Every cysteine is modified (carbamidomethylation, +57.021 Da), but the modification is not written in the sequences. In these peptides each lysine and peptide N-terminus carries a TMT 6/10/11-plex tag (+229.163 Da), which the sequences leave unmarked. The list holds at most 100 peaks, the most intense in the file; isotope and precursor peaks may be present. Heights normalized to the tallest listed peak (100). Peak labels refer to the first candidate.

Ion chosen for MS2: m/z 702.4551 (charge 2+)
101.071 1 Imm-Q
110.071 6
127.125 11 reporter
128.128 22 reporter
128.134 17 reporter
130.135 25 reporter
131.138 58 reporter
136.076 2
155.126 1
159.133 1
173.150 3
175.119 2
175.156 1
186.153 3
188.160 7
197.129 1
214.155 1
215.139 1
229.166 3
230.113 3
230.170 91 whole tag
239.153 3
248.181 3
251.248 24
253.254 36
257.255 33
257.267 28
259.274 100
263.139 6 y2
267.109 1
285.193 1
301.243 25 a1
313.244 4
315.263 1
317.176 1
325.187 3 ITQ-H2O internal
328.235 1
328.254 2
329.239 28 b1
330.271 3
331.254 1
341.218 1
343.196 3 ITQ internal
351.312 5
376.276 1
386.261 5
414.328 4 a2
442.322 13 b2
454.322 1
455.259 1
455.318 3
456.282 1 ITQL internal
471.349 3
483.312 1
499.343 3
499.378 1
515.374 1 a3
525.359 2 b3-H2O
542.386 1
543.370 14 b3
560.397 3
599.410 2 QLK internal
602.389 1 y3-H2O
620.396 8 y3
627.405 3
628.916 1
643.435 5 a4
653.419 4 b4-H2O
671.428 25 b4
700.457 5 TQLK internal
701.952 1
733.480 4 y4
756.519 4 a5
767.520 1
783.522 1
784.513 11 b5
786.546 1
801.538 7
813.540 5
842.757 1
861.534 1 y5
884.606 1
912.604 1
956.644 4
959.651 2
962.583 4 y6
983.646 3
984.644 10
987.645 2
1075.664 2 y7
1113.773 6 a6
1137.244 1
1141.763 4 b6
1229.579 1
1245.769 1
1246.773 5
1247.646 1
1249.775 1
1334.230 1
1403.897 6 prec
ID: VITQLKPF
How sure: 0.99
Other possibilities: none found
Monoisotopic mass: 1402.8954 Da
Matched intensity: 54%
Bonds covered: 6 of 7
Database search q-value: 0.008
Residues whose order the peaks leave open: P7-F8

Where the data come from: The material is from Mytilus galloprovincialis. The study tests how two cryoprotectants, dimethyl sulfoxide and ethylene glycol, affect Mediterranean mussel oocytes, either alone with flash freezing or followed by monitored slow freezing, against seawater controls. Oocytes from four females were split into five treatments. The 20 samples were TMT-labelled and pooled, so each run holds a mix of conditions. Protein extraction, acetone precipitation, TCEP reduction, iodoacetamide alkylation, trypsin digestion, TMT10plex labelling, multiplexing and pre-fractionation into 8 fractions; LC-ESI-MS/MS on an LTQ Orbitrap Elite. Proteins were subjected to digestion with trypsin. Data were collected on LTQ Orbitrap Elite.